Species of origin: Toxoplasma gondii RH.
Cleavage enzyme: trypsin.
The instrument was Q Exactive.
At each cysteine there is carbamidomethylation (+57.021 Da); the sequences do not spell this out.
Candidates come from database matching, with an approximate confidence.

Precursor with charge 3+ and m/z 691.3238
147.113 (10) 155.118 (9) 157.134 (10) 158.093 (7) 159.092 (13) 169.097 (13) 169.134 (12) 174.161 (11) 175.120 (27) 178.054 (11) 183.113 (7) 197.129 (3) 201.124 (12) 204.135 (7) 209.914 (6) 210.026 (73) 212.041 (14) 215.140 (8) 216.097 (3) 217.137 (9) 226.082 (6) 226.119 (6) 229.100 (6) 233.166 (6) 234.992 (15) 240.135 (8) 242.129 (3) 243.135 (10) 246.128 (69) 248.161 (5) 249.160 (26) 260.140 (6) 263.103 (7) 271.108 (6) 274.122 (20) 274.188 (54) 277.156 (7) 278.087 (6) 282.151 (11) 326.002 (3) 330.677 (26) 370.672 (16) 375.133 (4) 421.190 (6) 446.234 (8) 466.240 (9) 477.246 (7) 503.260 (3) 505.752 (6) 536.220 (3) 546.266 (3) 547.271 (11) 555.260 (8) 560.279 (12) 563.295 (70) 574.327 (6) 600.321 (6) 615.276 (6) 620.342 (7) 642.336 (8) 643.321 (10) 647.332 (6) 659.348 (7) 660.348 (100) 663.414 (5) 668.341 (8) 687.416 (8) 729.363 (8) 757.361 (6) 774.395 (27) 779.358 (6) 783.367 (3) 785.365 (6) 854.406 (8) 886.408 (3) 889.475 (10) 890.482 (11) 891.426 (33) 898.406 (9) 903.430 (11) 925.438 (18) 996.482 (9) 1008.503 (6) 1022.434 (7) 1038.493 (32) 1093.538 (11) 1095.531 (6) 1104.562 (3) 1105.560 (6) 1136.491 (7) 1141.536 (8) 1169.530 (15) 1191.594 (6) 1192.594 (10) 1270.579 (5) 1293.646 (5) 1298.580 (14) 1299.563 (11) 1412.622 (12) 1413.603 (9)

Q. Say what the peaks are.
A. y1 (175.120), y4 (466.240), y5 (563.295), y5++ (282.151), y6 (660.348), y6++ (330.677), y7 (774.395), y8 (903.430), y15++ (898.406), b2 (277.156), b7 (891.426), b8 (1038.493), b9 (1169.530), b10 (1298.580), b11 (1412.622), y1-NH3 (158.093), y5-NH3 (546.266), y6-NH3 (643.321), y7-NH3 (757.361), y8-NH3 (886.408), a2 (249.160), a9 (1141.536), a10 (1270.579), internal-PAG (226.119), internal-MEN (375.133)

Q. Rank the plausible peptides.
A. LYIDRDDFMENPPAGYR
Estimated confidence: 0.99
Next best: n/a
Probable second peptide in the scan: CLFDIETSSQSDLKGDVR/3 at m/z 690.67, with b2 (274.122), y2 (274.188), b3 (421.190), y4 (446.234), b4 (536.220), y6 (687.416), y8 (889.475), y10 (1104.562), y11 (1191.594)